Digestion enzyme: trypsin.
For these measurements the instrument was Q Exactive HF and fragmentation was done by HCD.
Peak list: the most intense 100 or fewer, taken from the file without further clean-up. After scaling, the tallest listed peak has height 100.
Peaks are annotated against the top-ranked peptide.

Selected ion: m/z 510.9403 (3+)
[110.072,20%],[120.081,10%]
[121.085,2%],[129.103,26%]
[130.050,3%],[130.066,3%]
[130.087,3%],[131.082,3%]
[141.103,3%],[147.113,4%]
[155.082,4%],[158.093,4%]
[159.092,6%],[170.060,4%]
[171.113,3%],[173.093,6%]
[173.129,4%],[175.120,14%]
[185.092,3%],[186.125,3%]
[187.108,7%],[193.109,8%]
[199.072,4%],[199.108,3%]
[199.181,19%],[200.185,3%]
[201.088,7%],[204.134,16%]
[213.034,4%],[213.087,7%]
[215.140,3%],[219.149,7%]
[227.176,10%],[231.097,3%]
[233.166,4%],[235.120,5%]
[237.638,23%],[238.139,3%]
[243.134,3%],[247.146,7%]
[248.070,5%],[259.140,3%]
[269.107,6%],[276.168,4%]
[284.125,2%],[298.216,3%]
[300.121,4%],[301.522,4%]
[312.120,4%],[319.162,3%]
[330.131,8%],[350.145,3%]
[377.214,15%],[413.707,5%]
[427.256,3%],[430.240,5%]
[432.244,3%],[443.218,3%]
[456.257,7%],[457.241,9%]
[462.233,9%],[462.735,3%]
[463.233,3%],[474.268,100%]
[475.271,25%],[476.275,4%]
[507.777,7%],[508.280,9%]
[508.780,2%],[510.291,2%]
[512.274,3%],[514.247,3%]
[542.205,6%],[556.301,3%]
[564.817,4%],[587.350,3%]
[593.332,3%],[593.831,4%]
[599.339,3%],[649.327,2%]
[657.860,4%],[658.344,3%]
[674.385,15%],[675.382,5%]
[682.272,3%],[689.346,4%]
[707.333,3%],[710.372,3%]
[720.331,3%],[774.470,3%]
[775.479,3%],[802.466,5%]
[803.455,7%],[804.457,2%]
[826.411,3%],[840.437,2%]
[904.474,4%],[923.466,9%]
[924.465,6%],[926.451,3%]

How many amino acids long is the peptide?
14 residues in total.

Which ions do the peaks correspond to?
- y1, 175.120
- y2, 276.168
- y3, 377.214
- y4, 474.268
- y4 2+, 237.638
- y5, 587.350
- y6, 674.385
- y8, 904.474
- b2, 227.176
- b3, 298.216
- b4, 427.256
- b5, 556.301
- y1-NH3, 158.093
- y2-NH3, 259.140
- y4-H2O, 456.257
- y4-NH3, 457.241
- b7-H2O, 710.372
- b9-H2O, 926.451
- a2, 199.181
- internal-AEE-H2O, 312.120
- internal-AEE, 330.131
- a2 iso1, 200.185
- y4 2+ iso1, 238.139
- y4 iso1, 475.271
- y4 iso2, 476.275
- y6 iso1, 675.382

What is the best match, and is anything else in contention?
LLAEEATESIPTTR (confident)
Probable second peptide in the scan: HMGTDWKIELDGK (3+), giving y1 147.113, y2 204.134, b2 269.107, y3 319.162, y4 432.244, b5 542.205, y7 802.466